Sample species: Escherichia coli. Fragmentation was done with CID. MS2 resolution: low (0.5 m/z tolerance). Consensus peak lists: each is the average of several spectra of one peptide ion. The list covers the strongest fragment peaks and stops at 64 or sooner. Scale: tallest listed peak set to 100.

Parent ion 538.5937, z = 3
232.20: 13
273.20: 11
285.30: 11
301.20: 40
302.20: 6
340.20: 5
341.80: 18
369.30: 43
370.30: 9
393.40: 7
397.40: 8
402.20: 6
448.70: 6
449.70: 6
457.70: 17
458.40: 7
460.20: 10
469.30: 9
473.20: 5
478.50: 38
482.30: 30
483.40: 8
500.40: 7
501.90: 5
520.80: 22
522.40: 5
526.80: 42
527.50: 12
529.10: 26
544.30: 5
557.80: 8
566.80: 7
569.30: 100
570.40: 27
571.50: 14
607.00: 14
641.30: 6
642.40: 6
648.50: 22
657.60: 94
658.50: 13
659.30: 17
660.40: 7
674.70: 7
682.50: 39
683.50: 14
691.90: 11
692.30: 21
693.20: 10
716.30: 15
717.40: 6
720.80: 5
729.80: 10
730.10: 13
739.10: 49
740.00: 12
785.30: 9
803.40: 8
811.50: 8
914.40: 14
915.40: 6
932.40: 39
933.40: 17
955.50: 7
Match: HYTAADGSEISLHGR (99%)
Formula: C68H104N22O24
Share of listed intensity explained: 79%
From protein: Malate synthase G (glcB, P37330)
Species: Escherichia coli
Residues the ladder does not order: G14-R15
Interpreted peaks:
232.20: 13 [y2]
273.20: 11 [a2]
285.30: 11 [y5 2+]
301.20: 40 [b2]
302.20: 6 [none]
340.20: 5 [none]
341.80: 18 [y6 2+]
369.30: 43 [y3]
370.30: 9 [y3 isotope]
393.40: 7 [none]
397.40: 8 [none]
402.20: 6 [none]
448.70: 6 [none]
449.70: 6 [y8 2+]
457.70: 17 [b9-H2O 2+]
458.40: 7 [none]
460.20: 10 [none]
469.30: 9 [y9-H2O 2+]
473.20: 5 [b4]
478.50: 38 [y9 2+]
482.30: 30 [y4]
483.40: 8 [y4 isotope]
500.40: 7 [none]
501.90: 5 [none]
520.80: 22 [none]
522.40: 5 [none]
526.80: 42 [y10-H2O 2+]
527.50: 12 [none]
529.10: 26 [none]
544.30: 5 [b5]
557.80: 8 [b11-H2O 2+]
566.80: 7 [b11 2+]
569.30: 100 [y5]
570.40: 27 [y5 isotope]
571.50: 14 [none]
607.00: 14 [y12 2+]
641.30: 6 [b6-H2O]
642.40: 6 [none]
648.50: 22 [y13-H2O 2+]
657.60: 94 [y13 2+]
658.50: 13 [none]
659.30: 17 [b6]
660.40: 7 [b6 isotope]
674.70: 7 [none]
682.50: 39 [y6]
683.50: 14 [y6 isotope]
691.90: 11 [none]
692.30: 21 [b13 2+]
693.20: 10 [none]
716.30: 15 [b7]
717.40: 6 [b7 isotope]
720.80: 5 [none]
729.80: 10 [none]
730.10: 13 [none]
739.10: 49 [y14 2+]
740.00: 12 [none]
785.30: 9 [b8-H2O]
803.40: 8 [b8]
811.50: 8 [y7]
914.40: 14 [b9-H2O]
915.40: 6 [b9-H2O isotope]
932.40: 39 [b9]
933.40: 17 [b9 isotope]
955.50: 7 [y9]